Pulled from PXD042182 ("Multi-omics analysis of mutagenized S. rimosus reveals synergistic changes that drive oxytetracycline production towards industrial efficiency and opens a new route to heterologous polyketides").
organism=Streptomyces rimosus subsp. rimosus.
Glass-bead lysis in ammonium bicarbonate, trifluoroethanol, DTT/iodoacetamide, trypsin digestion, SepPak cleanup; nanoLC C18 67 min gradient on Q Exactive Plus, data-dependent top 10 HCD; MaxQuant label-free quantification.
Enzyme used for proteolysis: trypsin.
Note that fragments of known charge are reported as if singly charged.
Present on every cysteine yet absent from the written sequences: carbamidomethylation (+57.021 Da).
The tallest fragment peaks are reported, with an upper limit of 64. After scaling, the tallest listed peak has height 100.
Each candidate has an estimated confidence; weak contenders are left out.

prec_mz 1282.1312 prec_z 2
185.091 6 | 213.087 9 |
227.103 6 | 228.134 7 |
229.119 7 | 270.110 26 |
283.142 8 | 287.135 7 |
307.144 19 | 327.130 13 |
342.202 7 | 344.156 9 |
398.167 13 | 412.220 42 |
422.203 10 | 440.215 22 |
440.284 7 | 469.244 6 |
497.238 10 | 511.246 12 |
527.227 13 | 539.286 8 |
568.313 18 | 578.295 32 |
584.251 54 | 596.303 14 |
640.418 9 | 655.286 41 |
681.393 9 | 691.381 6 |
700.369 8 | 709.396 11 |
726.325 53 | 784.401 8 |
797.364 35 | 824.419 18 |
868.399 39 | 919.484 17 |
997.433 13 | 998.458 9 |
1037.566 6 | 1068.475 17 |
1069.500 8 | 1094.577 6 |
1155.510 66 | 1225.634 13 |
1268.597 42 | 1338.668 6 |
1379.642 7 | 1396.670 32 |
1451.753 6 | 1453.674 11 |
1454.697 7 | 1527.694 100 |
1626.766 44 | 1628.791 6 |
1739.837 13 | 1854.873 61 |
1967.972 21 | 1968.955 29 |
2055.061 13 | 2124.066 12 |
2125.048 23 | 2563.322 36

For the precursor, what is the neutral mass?
Result 2562.248 Da; calc: (m/z − 1.00728) × 2.

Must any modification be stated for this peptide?
Negative.

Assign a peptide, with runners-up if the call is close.
GPDGIGVIDLVMQLSAEAAAAGGYCK
How sure: secure
Alternatives: none

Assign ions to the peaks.
y15: 1527.694
y12: 1155.510
y18: 1854.873
y5: 584.251
y7: 726.325
y16: 1626.766
y13: 1268.597
a5: 412.220
y6: 655.286
y9: 868.399
y8: 797.364
y14: 1396.670
b7-H2O: 578.295
b3: 270.110
b5: 440.215
y19: 1967.972
y2: 307.144
b9: 824.419
a7: 568.313
y11: 1068.475
b10-H2O: 919.484
b7: 596.303
y4: 527.227
y10: 997.433
y17: 1739.837
b4: 327.130
y21: 2124.066
b8: 709.396
b5-H2O: 422.203
b6: 497.238
internal-PD: 213.087
a8: 681.393
internal-PDGIGV: 539.286
internal-IDL: 342.202
internal-GIG: 228.134
internal-ID: 229.119
y14-NH3: 1379.642
b8-H2O: 691.381
internal-PD-CO: 185.091
a6: 469.244

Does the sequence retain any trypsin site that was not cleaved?
It has none.

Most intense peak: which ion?
m/z 1527.694 is assigned as y15, that is, the last 15 residues (MQLSAEAAAAGGYCK), charge 1+.

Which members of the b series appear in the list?
b3, b4, b5, b6, b7, b8 and b9.